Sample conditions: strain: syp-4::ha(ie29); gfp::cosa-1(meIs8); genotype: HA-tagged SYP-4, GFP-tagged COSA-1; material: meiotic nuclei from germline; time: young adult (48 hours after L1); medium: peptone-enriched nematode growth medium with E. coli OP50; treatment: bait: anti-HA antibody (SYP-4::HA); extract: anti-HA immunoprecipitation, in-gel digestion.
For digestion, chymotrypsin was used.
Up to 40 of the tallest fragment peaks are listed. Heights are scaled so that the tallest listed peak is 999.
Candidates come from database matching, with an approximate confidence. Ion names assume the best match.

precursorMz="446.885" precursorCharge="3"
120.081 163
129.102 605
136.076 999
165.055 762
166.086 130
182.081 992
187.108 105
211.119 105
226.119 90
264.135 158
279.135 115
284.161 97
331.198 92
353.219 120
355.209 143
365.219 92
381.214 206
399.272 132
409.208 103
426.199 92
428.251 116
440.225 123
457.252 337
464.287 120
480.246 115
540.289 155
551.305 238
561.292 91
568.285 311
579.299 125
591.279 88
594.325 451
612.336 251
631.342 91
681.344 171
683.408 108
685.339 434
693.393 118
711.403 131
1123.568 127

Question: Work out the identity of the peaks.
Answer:
| m/z | ion |
|---|---|
| 120.081 | immonium F |
| 136.076 | immonium Y |
| 166.086 | y1 |
| 211.119 | b2-NH3 |
| 409.208 | y3 |
| 440.225 | b4 |
| 480.246 | y4 |
| 540.289 | a5 |
| 568.285 | b5 |
| 591.279 | y5-NH3 |

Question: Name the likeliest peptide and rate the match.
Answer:
- ARDPQYQAKDF | 99%